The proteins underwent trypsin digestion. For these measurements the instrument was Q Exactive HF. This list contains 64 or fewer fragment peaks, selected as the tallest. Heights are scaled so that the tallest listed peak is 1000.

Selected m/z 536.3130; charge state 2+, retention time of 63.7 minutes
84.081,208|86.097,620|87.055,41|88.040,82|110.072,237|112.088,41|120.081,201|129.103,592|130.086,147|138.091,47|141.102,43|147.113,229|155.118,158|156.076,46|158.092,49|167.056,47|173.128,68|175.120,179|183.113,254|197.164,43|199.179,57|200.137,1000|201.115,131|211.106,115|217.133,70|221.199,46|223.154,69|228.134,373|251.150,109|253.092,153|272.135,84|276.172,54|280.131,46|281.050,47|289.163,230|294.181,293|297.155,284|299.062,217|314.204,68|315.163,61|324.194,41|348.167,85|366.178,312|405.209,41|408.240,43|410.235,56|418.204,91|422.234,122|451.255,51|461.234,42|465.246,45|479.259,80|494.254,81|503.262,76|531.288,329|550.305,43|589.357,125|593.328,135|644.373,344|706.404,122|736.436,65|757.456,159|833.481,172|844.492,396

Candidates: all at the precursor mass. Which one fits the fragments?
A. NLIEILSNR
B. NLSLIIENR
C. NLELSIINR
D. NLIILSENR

B = NLSLIIENR. Matched b and y ions stand at 4 for A, 9 for B, 4 for C and 5 for D.

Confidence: 0.99
What each peak is:
- 200.137: a2
- 86.097: imm(L/I)
- 844.492: y7
- 228.134: b2
- 644.373: y5
- 531.288: y4
- 297.155: b3-H2O
- 289.163: y2
- 175.120: y1
- 757.456: y6
- 211.106: b2-NH3
- 418.204: y3
- 272.135: y2-NH3
- 315.163: b3
- 410.235: b4-H2O
- 158.092: y1-NH3
- 112.088: imm(R-NH3)
- 87.055: a1